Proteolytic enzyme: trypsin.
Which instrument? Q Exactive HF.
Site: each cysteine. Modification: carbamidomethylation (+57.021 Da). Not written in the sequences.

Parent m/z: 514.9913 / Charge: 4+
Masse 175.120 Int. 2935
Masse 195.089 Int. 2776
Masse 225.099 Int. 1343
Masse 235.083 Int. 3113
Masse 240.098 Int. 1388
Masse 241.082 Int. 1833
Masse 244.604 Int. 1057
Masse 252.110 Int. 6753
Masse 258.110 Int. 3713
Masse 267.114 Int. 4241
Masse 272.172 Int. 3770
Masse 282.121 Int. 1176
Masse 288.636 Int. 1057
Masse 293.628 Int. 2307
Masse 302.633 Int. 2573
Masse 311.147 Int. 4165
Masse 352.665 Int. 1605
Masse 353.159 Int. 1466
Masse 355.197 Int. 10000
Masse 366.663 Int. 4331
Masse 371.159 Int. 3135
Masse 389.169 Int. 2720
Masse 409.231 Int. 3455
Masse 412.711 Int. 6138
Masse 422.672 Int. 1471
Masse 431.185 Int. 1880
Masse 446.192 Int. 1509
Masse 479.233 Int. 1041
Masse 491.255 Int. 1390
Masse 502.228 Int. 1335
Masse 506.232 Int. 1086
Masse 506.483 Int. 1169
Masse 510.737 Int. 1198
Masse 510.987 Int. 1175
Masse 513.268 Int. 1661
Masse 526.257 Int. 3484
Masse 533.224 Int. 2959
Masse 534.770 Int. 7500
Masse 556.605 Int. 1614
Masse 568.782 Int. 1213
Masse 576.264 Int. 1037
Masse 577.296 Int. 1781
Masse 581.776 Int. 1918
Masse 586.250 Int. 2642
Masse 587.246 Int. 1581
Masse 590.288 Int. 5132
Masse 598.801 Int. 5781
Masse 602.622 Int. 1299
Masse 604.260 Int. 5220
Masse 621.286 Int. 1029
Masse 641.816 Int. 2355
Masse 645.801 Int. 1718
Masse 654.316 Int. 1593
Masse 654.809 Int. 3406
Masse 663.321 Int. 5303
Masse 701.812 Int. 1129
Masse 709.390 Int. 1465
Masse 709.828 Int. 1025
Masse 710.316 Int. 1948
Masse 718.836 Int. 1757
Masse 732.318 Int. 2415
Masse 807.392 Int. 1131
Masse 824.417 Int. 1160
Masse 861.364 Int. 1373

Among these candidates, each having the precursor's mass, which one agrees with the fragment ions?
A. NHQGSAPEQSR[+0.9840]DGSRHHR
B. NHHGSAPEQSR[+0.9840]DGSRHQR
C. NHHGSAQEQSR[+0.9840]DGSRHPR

It is C, NHHGSAQEQSR[+0.9840]DGSRHPR. Matched b and y ions per candidate: 3 for A, 10 for B and 24 for C.

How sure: high, 90%
What each peak is: 175.12 = y1, 272.17 = y2, 409.23 = y3, 709.39 = y6, 355.20 = y6 2+, 824.42 = y7, 412.71 = y7 2+, 491.26 = y8 2+, 534.77 = y9 2+, 598.80 = y10 2+, 663.32 = y11 2+, 602.62 = y16 3+, 252.11 = b2, 389.17 = b3, 195.09 = b3 2+, 446.19 = b4, 533.22 = b5, 267.11 = b5 2+, 604.26 = b6, 302.63 = b6 2+, 732.32 = b7, 366.66 = b7 2+, 861.36 = b8, 431.19 = b8 2+, 807.39 = y7-NH3, 526.26 = y9-NH3 2+, 590.29 = y10-NH3 2+, 654.32 = y11-H2O 2+, 654.81 = y11-NH3 2+, 718.84 = y12-NH3 2+, 235.08 = b2-NH3, 371.16 = b3-H2O, 258.11 = b5-H2O 2+, 586.25 = b6-H2O, 293.63 = b6-H2O 2+, 422.67 = b8-NH3 2+, 576.26 = a6, 510.74 = p-NH3 4+, 282.12 = int. HGS, 353.16 = int. HGSA, 502.23 = int. EQSR[+0.9840], 510.99 = p-NH3 4+ isotope